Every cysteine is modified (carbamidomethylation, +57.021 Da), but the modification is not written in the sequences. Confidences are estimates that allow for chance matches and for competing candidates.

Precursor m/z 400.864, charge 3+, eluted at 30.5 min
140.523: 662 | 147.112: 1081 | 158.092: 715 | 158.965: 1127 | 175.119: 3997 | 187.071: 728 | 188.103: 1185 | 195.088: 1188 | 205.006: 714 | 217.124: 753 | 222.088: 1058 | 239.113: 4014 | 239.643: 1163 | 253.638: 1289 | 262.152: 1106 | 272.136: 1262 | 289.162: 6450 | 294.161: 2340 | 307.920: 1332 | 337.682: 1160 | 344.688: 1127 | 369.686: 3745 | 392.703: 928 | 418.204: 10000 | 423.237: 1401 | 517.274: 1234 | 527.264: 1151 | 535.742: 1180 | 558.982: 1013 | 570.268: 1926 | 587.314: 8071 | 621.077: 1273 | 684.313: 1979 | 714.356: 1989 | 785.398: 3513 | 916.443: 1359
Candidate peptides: {"ITHAM(+15.99)NVENR": 0.99}
Monoisotopic mass: 1199.5717 Da; Matched intensity: 48%; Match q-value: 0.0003
Assignments:
- 158.092: y1-NH3
- 175.119: y1
- 239.113: int TH
- 272.136: y2-NH3
- 289.162: y2
- 418.204: y3
- 423.237: b4
- 517.274: y4
- 535.742: y9-NH3 2+
- 570.268: b5
- 684.313: b6
- 714.356: y6-CH4SO

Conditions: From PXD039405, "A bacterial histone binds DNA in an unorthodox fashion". Sample conditions: organism: Bdellovibrio bacteriovorus; material: cells; extract: whole cell extract; method: Q Exactive, HCD, 120 min gradient. Enzymatic digestion was performed using trypsin. Peptides were fragmented with HCD.